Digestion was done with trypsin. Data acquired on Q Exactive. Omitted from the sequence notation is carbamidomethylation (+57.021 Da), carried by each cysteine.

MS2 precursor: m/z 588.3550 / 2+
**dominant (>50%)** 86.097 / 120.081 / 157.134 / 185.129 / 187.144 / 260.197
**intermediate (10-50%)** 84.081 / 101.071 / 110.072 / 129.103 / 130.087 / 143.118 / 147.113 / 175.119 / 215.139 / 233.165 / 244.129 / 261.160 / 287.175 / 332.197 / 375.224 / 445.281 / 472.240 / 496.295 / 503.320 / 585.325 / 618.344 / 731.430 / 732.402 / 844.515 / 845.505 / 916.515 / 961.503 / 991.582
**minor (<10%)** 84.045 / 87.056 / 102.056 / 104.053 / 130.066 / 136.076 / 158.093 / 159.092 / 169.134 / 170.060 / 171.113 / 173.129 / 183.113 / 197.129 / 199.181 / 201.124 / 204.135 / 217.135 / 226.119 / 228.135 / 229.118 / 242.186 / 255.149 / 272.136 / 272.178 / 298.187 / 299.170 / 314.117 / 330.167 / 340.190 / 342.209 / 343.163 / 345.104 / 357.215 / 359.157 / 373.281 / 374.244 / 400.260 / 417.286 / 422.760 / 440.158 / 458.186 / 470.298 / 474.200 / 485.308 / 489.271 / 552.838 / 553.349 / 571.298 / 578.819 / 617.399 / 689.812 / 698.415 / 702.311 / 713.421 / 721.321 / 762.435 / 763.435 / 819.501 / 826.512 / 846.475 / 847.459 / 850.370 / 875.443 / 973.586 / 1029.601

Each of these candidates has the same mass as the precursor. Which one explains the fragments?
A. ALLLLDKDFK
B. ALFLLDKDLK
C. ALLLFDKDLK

Answer: B

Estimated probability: 0.99
Fragment matches:
mz,ion
147.11,y1 +K
260.20,y2 +L
375.22,y3 +D
503.32,y4 +K
618.34,y5 +D
731.43,y6 +L
844.52,y7 +L
422.76,y7(2+)
991.58,y8 +F
496.30,y8(2+)
552.84,y9(2+) +L
185.13,b2 +AL
332.20,b3 +F
445.28,b4 +L
916.52,b8
1029.60,b9 +L
129.10,y1-H2O
130.09,y1-NH3
242.19,y2-H2O
357.22,y3-H2O
485.31,y4-H2O
713.42,y6-H2O
826.51,y7-H2O
157.13,a2
417.29,a4
201.12,int(LD-CO)
229.12,int(LD)
233.17,int(LF-CO)
244.13,int(DK)
261.16,int(LF)
342.21,int(LLD)
359.16,int(DKD)
374.24,int(LFL)
470.30,int(LLDK)
472.24,int(LDKD)
489.27,int(FLLD)
84.08,imm. K-NH3
86.10,imm. L/I
120.08,imm. F
553.35,y9(2+) M+1
845.51,y7 M+1